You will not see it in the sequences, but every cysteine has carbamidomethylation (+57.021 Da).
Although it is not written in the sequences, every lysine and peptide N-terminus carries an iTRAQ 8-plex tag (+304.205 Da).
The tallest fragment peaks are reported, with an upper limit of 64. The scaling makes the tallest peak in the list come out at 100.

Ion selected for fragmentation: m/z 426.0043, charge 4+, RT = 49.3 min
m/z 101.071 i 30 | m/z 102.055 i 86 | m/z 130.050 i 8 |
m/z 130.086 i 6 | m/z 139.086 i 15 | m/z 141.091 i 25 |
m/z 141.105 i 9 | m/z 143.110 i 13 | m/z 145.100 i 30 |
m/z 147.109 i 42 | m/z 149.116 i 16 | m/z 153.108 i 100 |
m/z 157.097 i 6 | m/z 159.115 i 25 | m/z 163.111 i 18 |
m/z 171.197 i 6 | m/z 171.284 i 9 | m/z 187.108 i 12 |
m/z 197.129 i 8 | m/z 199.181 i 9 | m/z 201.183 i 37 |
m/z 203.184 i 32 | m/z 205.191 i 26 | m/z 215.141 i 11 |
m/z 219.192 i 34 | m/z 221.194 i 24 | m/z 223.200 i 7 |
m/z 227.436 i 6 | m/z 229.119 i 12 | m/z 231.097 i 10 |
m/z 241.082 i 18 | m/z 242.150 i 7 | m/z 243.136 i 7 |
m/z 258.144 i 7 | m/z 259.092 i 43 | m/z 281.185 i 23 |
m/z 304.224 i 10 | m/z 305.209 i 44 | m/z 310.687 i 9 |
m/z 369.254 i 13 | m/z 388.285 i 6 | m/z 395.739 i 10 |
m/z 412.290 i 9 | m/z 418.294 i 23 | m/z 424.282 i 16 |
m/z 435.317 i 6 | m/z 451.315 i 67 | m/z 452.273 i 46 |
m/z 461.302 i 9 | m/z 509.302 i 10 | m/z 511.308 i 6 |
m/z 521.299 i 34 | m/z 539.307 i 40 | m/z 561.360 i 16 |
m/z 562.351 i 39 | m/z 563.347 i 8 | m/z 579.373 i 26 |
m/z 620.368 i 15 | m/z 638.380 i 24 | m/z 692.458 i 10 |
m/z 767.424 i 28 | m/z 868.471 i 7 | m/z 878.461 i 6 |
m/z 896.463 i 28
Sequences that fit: {"FSVEEIIQK": "99%"}
Modified residues: only the fixed ones
Elemental formula: C64[13C]14H129N17[15N]2O22
Share of listed intensity explained: 42%
Backbone bonds with an ion: 8 of 8
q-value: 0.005
Protein: Latexin (LXN, A0A452G710)
Protein's organism: Capra hircus
Precursor neutral mass: 1699.988 Da
Annotated peaks:
m/z 101.071 i 30 id imm(Q) | m/z 102.055 i 86 id imm(E) | m/z 130.050 i 8 id ? |
m/z 130.086 i 6 id ? | m/z 139.086 i 15 id ? | m/z 141.091 i 25 id ? |
m/z 141.105 i 9 id ? | m/z 143.110 i 13 id ? | m/z 145.100 i 30 id ? |
m/z 147.109 i 42 id ? | m/z 149.116 i 16 id ? | m/z 153.108 i 100 id ? |
m/z 157.097 i 6 id ? | m/z 159.115 i 25 id ? | m/z 163.111 i 18 id ? |
m/z 171.197 i 6 id ? | m/z 171.284 i 9 id ? | m/z 187.108 i 12 id ? |
m/z 197.129 i 8 id ? | m/z 199.181 i 9 id ? | m/z 201.183 i 37 id ? |
m/z 203.184 i 32 id ? | m/z 205.191 i 26 id ? | m/z 215.141 i 11 id ? |
m/z 219.192 i 34 id ? | m/z 221.194 i 24 id ? | m/z 223.200 i 7 id ? |
m/z 227.436 i 6 id ? | m/z 229.119 i 12 id ? | m/z 231.097 i 10 id ? |
m/z 241.082 i 18 id ? | m/z 242.150 i 7 id ? | m/z 243.136 i 7 id ? |
m/z 258.144 i 7 id ? | m/z 259.092 i 43 id ? | m/z 281.185 i 23 id ? |
m/z 304.224 i 10 id ? | m/z 305.209 i 44 id intact tag | m/z 310.687 i 9 id ? |
m/z 369.254 i 13 id ? | m/z 388.285 i 6 id ? | m/z 395.739 i 10 id ? |
m/z 412.290 i 9 id ? | m/z 418.294 i 23 id ? | m/z 424.282 i 16 id a1 |
m/z 435.317 i 6 id ? | m/z 451.315 i 67 id y1 | m/z 452.273 i 46 id b1 |
m/z 461.302 i 9 id ? | m/z 509.302 i 10 id ? | m/z 511.308 i 6 id a2 |
m/z 521.299 i 34 id b2-H2O | m/z 539.307 i 40 id b2 | m/z 561.360 i 16 id y2-H2O |
m/z 562.351 i 39 id y2-NH3 | m/z 563.347 i 8 id ? | m/z 579.373 i 26 id y2 |
m/z 620.368 i 15 id b3-H2O | m/z 638.380 i 24 id b3 | m/z 692.458 i 10 id y3 |
m/z 767.424 i 28 id b4 | m/z 868.471 i 7 id a5 | m/z 878.461 i 6 id b5-H2O |
m/z 896.463 i 28 id b5

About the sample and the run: Sample species: Capra hircus. Conditions of this sample: strain: Anhui white goat; material: ovary; itraq mix: prepubertal and pubertal ovaries. Digested with trypsin. Acquired on Q Exactive HF.